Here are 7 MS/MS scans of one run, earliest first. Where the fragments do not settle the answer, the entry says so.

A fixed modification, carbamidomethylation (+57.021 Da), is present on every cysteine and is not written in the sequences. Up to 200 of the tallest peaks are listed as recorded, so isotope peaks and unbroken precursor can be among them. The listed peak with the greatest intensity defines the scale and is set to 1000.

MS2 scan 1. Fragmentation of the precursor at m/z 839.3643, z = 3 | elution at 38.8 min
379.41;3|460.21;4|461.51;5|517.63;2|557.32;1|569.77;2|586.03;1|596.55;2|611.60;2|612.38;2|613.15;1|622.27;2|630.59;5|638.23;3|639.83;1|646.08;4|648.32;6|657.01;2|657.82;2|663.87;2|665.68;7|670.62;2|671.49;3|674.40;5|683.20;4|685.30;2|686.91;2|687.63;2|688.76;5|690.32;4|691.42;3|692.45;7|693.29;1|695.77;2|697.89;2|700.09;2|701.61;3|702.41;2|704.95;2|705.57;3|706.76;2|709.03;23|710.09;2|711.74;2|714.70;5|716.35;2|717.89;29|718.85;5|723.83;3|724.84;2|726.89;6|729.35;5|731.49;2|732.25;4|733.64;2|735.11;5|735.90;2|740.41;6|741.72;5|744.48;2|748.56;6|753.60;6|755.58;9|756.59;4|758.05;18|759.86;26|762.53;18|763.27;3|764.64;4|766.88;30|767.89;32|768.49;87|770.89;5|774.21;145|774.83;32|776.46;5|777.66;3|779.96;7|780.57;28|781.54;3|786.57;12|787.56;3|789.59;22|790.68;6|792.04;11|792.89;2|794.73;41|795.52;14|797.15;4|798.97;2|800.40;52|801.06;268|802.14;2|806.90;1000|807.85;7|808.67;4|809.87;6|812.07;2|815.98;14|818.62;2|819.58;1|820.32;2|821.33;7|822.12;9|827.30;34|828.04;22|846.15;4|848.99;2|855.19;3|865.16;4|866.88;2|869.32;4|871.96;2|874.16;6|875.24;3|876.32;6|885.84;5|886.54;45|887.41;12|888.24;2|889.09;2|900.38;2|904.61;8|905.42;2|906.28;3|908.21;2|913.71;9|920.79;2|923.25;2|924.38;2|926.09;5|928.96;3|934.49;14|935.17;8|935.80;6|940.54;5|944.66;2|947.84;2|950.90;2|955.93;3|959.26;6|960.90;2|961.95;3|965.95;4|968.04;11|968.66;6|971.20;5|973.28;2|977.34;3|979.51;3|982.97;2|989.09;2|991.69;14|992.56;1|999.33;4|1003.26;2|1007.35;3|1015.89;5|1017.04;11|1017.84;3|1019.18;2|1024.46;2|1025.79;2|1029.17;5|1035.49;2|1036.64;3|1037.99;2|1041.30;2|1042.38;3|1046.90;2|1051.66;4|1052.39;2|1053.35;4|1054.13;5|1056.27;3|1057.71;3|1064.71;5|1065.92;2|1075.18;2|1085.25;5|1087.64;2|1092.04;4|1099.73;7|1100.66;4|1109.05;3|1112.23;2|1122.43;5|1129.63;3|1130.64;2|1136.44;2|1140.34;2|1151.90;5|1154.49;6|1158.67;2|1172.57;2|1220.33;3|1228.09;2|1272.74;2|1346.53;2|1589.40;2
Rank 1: no peptide assigned
Precursor neutral mass: 2515.071 Da

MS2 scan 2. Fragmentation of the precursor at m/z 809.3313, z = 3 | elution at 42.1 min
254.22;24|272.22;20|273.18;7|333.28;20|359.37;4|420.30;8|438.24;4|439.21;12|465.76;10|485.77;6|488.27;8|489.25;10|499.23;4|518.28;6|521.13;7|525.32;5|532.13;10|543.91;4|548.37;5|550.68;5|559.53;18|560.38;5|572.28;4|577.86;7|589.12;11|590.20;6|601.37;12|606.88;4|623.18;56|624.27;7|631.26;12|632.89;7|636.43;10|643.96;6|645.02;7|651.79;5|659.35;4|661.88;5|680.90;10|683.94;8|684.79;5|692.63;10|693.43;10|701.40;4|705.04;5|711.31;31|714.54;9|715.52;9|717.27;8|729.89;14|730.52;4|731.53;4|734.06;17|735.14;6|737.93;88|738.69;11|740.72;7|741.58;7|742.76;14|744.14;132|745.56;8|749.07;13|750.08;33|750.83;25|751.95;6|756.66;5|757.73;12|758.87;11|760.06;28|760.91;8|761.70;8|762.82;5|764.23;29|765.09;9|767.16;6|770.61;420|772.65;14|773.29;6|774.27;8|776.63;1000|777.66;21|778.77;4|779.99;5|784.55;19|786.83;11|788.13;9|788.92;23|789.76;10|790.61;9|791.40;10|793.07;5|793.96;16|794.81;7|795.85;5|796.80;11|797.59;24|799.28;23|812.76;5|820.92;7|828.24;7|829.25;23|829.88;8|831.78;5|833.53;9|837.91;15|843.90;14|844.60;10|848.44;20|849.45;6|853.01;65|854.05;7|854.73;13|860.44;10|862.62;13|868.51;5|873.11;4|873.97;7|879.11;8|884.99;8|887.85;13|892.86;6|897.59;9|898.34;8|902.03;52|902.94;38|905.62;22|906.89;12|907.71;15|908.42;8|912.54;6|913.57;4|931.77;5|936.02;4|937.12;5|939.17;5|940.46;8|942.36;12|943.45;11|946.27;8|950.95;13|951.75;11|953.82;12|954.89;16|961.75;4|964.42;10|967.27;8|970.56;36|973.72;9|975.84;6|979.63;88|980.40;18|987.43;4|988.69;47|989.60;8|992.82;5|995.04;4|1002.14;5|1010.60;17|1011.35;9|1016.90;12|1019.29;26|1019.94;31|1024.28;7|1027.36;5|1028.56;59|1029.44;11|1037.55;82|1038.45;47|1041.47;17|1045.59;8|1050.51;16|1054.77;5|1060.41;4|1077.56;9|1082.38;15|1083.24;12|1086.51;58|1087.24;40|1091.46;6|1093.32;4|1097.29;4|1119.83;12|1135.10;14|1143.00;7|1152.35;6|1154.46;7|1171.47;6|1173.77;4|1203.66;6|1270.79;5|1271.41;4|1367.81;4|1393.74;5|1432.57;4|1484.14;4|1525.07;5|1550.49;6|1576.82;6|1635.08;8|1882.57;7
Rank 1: GGLVGLVDYPDDDEDDDEDEDK picked at isotope +1 (confidence 30%)
Precursor neutral mass: 2424.972 Da (M+1 peak)
Fragment assignments:
750.08 → y6
776.63 → y13 2+
711.31 → b8
1086.51 → b11
829.25 → b16-H2O 2+

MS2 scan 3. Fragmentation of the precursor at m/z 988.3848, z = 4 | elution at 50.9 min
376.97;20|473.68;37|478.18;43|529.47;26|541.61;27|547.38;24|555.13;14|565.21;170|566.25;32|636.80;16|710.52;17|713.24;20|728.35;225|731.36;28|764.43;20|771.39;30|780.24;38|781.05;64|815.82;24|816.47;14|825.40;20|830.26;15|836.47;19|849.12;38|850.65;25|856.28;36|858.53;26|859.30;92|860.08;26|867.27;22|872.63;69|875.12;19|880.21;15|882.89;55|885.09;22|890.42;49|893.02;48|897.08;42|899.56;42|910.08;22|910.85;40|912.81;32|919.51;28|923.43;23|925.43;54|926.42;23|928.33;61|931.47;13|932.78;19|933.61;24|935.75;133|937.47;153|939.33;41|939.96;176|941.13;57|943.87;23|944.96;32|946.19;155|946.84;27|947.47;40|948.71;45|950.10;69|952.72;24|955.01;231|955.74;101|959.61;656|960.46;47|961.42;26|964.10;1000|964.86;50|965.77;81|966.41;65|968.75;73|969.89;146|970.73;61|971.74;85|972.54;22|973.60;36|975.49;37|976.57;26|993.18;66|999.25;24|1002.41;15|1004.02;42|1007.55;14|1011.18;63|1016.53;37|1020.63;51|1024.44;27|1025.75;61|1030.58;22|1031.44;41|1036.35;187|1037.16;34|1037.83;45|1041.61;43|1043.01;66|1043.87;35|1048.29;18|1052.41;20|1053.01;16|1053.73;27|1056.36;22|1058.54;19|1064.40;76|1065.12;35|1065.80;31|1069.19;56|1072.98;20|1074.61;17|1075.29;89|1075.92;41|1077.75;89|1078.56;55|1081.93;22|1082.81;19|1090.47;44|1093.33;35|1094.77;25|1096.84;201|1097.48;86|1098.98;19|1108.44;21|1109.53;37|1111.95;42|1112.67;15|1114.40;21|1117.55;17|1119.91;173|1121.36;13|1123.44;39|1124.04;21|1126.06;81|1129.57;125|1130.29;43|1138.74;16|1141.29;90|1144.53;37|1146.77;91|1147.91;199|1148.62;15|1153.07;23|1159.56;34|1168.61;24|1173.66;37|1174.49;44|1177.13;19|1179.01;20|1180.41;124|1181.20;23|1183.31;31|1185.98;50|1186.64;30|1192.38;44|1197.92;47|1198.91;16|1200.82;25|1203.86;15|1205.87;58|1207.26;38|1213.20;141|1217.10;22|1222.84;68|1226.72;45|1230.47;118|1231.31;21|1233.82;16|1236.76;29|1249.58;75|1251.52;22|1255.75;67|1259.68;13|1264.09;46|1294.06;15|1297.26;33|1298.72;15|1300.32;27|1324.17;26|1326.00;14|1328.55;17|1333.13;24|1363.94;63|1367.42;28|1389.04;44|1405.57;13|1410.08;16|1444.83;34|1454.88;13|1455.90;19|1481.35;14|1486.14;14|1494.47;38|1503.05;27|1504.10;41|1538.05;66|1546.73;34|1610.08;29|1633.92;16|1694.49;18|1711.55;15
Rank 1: ADGATS[Phospho]DDLDLHDDRLSYLS[Phospho]APGS[Phospho]EYSMYSTDSR (confidence 45%) or ADGAT[Phospho]SDDLDLHDDRLSYLS[Phospho]APGS[Phospho]EYSMYSTDSR (confidence 35%) or ADGATSDDLDLHDDRLS[Phospho]YLS[Phospho]APGS[Phospho]EYSMYSTDSR (confidence 10%)
Precursor neutral mass: 3949.510 Da
Fragment assignments for the first candidate:
478.18 → y4
565.21 → y5
728.35 → y6
859.30 → y7
946.19 → y8
1109.53 → y9
955.74 → y16 2+
1213.20 → y30 3+
1077.75 → b19 2+
1075.29 → b28 3+
1129.57 → b29 3+
1180.41 → y30-H3PO4 3+
1056.36 → b11-H3PO4
971.74 → b18-H3PO4 2+
1111.95 → b20-H3PO4 2+
1147.91 → b21-H3PO4 2+
969.89 → b26-H3PO4 3+
1096.84 → b29-H3PO4 3+
1126.06 → b30-H3PO4 3+
1230.47 → b32 3+ or y31-H2O 3+
964.10 → precursor-H3PO4 4+
566.25 → y5 iso1

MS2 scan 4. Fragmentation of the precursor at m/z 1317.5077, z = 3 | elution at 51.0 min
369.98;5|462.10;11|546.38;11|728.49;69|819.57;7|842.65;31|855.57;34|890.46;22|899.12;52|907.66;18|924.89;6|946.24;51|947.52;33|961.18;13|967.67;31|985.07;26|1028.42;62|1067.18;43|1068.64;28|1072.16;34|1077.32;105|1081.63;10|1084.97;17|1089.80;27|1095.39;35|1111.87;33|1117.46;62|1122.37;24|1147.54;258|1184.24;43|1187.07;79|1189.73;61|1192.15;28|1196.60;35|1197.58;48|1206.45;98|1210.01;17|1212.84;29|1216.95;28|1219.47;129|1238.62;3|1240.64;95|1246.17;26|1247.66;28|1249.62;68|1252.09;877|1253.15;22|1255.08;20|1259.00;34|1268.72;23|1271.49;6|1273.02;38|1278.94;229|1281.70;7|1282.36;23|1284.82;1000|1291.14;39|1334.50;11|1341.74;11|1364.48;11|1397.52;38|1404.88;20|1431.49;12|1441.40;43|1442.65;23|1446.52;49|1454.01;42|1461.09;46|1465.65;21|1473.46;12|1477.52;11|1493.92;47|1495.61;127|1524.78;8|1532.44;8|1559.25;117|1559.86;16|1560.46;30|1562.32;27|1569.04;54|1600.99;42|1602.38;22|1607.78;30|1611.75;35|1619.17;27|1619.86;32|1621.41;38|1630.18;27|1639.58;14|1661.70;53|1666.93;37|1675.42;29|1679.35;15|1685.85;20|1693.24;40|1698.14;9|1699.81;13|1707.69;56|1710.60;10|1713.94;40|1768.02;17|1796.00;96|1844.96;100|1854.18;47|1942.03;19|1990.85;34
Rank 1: ADGATSDDLDLHDDRLS[Phospho]YLS[Phospho]APGSEY[Phospho]SMYSTDSR (confidence 55%) or ADGATSDDLDLHDDRLSY[Phospho]LS[Phospho]APGS[Phospho]EYSMYSTDSR (confidence 15%) or ADGATSDDLDLHDDRLSYLS[Phospho]APGS[Phospho]EY[Phospho]SMYSTDSR (confidence 10%) or ADGATSDDLDLHDDRLS[Phospho]Y[Phospho]LSAPGSEY[Phospho]SMYSTDSR (confidence 5%)
Precursor neutral mass: 3949.501 Da
Fragment assignments for the first candidate:
728.49 → y6
1559.25 → y13
1495.61 → y24 2+
1854.18 → y31 2+
1077.32 → b19 2+
1072.16 → y18-H3PO4 2+
1206.45 → y20-H3PO4 2+
1446.52 → y24-H3PO4 2+
890.46 → b17-H3PO4 2+
1147.54 → b21-H3PO4 2+
1454.01 → b26-H3PO4 2+
1796.00 → b32-H3PO4 2+
1844.96 → b32 2+ or y31-H2O 2+
1284.82 → precursor-H3PO4 3+

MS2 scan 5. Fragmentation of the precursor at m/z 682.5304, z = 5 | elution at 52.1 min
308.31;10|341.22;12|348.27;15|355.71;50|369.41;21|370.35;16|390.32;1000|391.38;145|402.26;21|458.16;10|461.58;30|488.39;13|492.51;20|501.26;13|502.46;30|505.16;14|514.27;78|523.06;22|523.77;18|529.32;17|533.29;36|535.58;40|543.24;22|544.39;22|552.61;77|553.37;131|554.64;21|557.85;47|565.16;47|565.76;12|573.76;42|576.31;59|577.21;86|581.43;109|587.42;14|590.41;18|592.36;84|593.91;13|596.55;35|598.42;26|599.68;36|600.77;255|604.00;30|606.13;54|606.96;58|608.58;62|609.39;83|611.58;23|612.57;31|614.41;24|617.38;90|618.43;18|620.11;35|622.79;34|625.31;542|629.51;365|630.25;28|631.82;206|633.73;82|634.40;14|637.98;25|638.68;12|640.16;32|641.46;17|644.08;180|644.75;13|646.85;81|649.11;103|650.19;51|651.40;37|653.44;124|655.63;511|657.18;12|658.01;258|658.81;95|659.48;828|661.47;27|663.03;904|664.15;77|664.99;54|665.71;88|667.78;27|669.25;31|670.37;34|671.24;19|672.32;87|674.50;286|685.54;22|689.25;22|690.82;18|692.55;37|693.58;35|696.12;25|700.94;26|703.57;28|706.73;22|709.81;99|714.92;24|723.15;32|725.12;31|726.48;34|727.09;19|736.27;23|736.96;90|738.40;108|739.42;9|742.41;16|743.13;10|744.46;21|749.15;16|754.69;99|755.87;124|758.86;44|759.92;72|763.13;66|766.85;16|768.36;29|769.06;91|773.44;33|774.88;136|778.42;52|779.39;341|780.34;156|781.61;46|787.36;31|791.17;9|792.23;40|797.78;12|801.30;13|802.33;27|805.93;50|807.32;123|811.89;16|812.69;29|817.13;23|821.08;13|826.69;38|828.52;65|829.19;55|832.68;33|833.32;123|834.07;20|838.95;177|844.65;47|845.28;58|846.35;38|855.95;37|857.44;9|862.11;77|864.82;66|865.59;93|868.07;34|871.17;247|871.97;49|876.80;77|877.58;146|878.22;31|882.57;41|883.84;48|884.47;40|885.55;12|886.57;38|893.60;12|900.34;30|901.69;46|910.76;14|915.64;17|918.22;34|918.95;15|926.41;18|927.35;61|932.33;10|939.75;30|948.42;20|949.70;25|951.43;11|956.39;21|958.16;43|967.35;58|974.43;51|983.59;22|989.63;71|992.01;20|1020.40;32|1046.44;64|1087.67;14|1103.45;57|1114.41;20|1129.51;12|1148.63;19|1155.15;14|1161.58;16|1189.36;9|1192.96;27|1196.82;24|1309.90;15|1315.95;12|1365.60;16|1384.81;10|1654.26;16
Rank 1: YS[Phospho]VHSIDTAATSTTPPGS[Phospho]PPPPPPLPEPPVLK picked at isotope +1 (confidence 10%) or YSVHS[Phospho]IDTAATSTTPPGS[Phospho]PPPPPPLPEPPVLK picked at isotope +1 (confidence 10%) or YSVHSIDTAATSTT[Phospho]PPGS[Phospho]PPPPPPLPEPPVLK picked at isotope +1 (confidence 10%) or YSVHSIDTAATST[Phospho]TPPGS[Phospho]PPPPPPLPEPPVLK picked at isotope +1 (confidence 10%)
Precursor neutral mass: 3407.616 Da (M+1 peak)
Fragment assignments for the first candidate:
553.37 → y5
779.39 → y7
390.32 → y7 2+
989.63 → y9
592.36 → y11 2+
669.25 → b6-H3PO4
956.39 → b9-H3PO4
514.27 → b10-H3PO4 2+
663.03 → precursor-H3PO4 5+
780.34 → y7 iso1

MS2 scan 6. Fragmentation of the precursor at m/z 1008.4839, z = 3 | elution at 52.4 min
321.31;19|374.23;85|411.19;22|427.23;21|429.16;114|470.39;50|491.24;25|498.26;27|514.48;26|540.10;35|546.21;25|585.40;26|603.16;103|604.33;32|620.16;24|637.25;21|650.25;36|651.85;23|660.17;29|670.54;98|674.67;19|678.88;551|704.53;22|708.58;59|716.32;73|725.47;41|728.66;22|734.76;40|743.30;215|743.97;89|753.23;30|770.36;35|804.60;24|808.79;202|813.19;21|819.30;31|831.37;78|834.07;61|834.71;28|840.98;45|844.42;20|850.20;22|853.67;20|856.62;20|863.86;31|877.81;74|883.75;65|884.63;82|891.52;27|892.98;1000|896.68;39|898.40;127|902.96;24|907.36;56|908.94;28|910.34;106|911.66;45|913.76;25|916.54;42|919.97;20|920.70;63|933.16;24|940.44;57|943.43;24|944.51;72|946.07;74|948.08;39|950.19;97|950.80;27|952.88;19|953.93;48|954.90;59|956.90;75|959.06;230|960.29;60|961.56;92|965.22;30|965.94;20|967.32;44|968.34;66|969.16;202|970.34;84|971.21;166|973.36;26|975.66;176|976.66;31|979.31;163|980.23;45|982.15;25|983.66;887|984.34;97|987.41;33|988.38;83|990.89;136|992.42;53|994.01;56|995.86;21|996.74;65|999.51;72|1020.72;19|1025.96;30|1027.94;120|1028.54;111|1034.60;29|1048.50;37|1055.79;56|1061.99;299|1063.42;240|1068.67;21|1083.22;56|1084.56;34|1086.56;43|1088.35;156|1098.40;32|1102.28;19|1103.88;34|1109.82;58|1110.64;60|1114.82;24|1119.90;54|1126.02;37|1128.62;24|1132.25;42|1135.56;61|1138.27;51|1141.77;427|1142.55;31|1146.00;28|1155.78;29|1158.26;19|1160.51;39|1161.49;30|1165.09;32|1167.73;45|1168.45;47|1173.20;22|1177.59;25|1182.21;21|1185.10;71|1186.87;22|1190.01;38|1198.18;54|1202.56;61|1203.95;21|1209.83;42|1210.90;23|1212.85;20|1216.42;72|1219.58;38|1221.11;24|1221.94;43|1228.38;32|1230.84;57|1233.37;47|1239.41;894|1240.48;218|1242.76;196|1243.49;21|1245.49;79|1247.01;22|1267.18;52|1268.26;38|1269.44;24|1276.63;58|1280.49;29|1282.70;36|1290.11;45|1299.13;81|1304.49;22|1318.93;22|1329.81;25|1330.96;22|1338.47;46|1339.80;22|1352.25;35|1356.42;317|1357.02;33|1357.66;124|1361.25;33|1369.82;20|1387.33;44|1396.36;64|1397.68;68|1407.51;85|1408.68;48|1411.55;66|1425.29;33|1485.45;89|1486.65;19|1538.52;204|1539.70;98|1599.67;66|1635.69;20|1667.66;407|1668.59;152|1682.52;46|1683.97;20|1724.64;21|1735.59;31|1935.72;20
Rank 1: [Carbamyl]-LQAALDNEAGGRPAMEPGNGSLDLGGDAAGR (confidence 85%)
Error: +4.5 ppm
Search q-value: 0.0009
Precursor neutral mass: 3022.430 Da
Fragment assignments:
374.23 → y4
546.21 → y6
603.16 → y7
716.32 → y8
831.37 → y9
1088.35 → y12
1356.42 → y15
678.88 → y15 2+
1485.45 → y16
743.30 → y16 2+
808.79 → y17 2+
892.98 → y19 2+
971.21 → y20 2+
1027.94 → y22 2+
1063.42 → y23 2+
1242.76 → y26 2+
1299.13 → y27 2+
540.10 → b5
898.40 → b8
969.16 → b9
1407.51 → b14
1538.52 → b15
1667.66 → b16
1935.72 → b19
988.38 → b20-NH3 2+ or b20-H2O 2+
990.89 → y21-NH3 2+ or y21-H2O 2+
1239.41 → b12 or b25 2+
604.33 → y7 iso1
970.34 → b9 iso1
1408.68 → b14 iso1
1539.70 → b15 iso1
1668.59 → b16 iso1

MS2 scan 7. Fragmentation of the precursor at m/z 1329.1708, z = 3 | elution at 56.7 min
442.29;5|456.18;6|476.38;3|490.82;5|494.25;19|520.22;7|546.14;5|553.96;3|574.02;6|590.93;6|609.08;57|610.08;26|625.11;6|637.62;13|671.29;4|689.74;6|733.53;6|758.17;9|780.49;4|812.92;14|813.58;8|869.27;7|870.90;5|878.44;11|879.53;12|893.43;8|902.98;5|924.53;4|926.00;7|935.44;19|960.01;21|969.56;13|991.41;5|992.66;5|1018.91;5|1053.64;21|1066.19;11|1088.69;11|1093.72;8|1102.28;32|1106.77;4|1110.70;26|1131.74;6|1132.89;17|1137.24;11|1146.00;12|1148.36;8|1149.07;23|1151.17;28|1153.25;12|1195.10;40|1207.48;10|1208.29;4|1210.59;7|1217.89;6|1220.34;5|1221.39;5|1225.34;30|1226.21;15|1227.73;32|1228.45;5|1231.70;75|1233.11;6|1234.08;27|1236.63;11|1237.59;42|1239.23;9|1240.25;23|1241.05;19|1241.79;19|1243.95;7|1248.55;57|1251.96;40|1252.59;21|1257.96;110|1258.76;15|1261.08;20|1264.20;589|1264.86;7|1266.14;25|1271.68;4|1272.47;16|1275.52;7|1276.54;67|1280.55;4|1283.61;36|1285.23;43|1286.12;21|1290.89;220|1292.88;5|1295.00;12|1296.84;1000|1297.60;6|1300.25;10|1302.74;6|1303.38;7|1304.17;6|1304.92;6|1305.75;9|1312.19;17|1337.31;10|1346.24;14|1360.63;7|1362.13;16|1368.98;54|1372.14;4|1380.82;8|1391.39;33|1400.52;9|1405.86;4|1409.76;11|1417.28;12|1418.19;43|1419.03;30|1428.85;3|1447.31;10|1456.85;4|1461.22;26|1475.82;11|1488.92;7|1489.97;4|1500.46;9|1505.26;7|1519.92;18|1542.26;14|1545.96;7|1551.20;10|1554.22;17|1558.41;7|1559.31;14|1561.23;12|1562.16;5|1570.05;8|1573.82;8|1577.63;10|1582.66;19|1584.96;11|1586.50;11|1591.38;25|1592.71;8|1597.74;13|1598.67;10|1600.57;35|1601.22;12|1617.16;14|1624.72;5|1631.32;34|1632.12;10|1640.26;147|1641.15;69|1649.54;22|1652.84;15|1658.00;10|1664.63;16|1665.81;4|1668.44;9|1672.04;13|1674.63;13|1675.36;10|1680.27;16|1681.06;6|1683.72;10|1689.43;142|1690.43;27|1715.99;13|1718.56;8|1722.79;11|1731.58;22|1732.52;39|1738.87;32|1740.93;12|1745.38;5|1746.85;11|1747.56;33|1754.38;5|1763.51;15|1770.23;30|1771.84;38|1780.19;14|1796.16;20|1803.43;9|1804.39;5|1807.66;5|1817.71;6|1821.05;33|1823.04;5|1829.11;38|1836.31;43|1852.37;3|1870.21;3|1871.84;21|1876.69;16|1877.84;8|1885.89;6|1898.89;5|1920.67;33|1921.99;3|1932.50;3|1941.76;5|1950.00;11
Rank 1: unassigned
Precursor neutral mass: 3984.491 Da

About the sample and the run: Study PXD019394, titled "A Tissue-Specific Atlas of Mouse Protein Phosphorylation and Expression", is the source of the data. Species: Mus musculus. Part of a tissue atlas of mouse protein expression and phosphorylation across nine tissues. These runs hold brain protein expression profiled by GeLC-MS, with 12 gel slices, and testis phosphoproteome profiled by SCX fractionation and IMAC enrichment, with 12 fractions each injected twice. Sample conditions: run type: fraction series; material: testis; extract: phosphopeptides, SCX-IMAC enrichment; fraction: 5. The digesting enzyme was trypsin. MS2 spectra: CID, acquired on LTQ Orbitrap. Fragment tolerance: 0.5 m/z.